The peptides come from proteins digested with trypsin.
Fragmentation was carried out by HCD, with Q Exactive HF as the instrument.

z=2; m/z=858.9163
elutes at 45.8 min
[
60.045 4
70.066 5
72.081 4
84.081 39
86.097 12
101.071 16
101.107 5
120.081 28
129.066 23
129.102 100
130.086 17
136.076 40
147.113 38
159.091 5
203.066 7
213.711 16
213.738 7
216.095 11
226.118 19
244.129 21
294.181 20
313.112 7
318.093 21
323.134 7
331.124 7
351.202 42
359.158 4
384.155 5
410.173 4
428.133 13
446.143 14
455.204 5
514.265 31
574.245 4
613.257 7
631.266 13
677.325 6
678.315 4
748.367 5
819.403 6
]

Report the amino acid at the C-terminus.
Lysine, written K.

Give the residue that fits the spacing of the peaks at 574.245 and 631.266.
Observed 57.021, residue mass 57.021, matched to glycine (G).

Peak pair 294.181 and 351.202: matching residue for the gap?
The gap is 57.021, which matches glycine (G), residue mass 57.021.

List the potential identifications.
GASDDKGPGLAAYYGFK [very strong]

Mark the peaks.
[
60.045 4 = imm(S)
70.066 5 = imm(P)
72.081 4 = ?
84.081 39 = imm(K-NH3)
86.097 12 = imm(L/I)
101.071 16 = a2
101.107 5 = imm(K)
120.081 28 = imm(F)
129.066 23 = b2
129.102 100 = y1-H2O
130.086 17 = y1-NH3
136.076 40 = imm(Y)
147.113 38 = y1
159.091 5 = ?
203.066 7 = int SD
213.711 16 = ?
213.738 7 = ?
216.095 11 = b3
226.118 19 = ?
244.129 21 = int DK
294.181 20 = y2
313.112 7 = b4-H2O
318.093 21 = int SDD
323.134 7 = ?
331.124 7 = b4
351.202 42 = y3
359.158 4 = int DDK
384.155 5 = int YYG
410.173 4 = ?
428.133 13 = ?
446.143 14 = ?
455.204 5 = ?
514.265 31 = y4
574.245 4 = b6
613.257 7 = b7-H2O
631.266 13 = b7
677.325 6 = y5
678.315 4 = ?
748.367 5 = y6
819.403 6 = y7
]

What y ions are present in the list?
y1, y2, y3, y4, y5, y6 and y7.

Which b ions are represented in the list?
b2, b3, b4, b6 and b7.